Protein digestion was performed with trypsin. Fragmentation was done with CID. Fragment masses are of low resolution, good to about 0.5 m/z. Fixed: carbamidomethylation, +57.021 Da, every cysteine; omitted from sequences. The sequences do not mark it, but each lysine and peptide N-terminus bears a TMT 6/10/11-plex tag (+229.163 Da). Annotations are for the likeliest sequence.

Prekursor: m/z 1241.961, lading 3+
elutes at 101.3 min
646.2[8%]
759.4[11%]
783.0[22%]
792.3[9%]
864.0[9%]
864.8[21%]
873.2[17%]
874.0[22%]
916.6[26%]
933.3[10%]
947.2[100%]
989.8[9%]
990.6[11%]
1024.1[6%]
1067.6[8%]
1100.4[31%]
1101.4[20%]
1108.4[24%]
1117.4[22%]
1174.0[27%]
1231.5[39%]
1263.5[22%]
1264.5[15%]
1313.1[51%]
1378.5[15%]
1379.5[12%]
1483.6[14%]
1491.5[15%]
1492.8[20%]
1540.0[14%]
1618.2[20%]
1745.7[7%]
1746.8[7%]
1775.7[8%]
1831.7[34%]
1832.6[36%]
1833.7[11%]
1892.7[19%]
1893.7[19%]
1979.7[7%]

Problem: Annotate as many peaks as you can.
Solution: 646.2 y6 | 759.4 y7 +I | 1100.4 y10 +PED | 1263.5 y11 +Y | 1378.5 y12 +D | 1491.5 y13 +I | 1831.7 y17 | 916.6 y17^2+ | 989.8 y18^2+ +F | 792.3 b10^2+ | 1745.7 b11 +Y | 873.2 b11^2+ | 1892.7 b12 +F | 947.2 b12^2+ | 1024.1 b14^2+ +PG | 1067.6 b15^2+ +S | 1117.4 b16^2+ +V | 1174.0 b17^2+ +I | 1231.5 b18^2+ +D | 1313.1 b19^2+ +Y | 1483.6 b22^2+ +PED | 1540.0 b23^2+ +I | 1618.2 b25^2+ +GV | 1775.7 b28^2+ +SLD | 1108.4 b16-NH3^2+ or b16-H2O^2+ | 1101.4 y10 M+1 | 1264.5 y11 M+1 | 1379.5 y12 M+1 | 1746.8 b11 M+1 | 1832.6 y17 M+1 | 1893.7 b12 M+1

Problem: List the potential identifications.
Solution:
* FKDSEEISSTYFPGSVIDYPEDIGVSLDR (99%)

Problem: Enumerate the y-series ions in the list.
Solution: y6, y7, y10, y11, y12, y13, y17 and y18.

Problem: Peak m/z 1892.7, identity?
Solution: m/z 1892.7 is due to b12, that is, the first 12 residues (FKDSEEISSTYF), charge 1+.

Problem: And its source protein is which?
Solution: Protein piccolo (Pclo, Q9QYX7), residues 2155 to 2183.

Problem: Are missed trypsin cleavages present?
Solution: It contains 1, located after K2.